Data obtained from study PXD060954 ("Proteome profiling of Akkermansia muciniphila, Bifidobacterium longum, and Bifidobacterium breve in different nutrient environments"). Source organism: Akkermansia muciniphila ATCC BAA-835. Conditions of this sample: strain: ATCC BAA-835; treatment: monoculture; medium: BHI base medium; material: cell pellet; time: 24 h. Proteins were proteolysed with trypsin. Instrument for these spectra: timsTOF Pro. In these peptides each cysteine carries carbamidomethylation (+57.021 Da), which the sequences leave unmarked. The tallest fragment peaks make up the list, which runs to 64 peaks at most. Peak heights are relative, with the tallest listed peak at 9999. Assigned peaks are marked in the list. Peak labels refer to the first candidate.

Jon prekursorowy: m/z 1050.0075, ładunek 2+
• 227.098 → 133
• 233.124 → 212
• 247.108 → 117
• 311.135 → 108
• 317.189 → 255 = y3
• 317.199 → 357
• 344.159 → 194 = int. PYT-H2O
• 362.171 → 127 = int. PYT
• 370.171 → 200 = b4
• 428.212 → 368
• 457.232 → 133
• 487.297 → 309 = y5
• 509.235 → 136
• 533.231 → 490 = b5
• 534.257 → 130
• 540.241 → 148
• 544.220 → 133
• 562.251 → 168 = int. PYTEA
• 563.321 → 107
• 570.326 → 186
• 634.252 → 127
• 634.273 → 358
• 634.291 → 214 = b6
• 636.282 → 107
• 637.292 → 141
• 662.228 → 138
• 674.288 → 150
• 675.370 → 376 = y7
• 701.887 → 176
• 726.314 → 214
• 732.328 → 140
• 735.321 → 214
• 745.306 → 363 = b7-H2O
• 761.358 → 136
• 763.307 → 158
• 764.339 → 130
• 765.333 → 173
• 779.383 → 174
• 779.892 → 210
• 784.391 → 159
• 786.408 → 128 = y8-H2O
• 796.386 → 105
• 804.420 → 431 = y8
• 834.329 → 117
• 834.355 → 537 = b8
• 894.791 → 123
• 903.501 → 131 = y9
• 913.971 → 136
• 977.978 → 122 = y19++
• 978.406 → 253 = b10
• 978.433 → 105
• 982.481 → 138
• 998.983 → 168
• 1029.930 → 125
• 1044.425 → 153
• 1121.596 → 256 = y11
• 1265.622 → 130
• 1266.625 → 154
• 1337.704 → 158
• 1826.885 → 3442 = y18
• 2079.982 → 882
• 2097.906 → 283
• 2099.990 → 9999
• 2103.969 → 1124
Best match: SGQPYTEAGSAFVETSAVAAR, firm
Mods: none
Molecular formula: C90H139N25O33
Mass error: +1.8 ppm
Share of listed intensity explained: 30%
Backbone bonds with an ion: 12 of 20
Neutral mass: 2098.000 Da
Order not fixed by the main ion series: S1-G2, E7-A8, G9-S10, A11-F12, T15-S16, A17-V18, A19-R21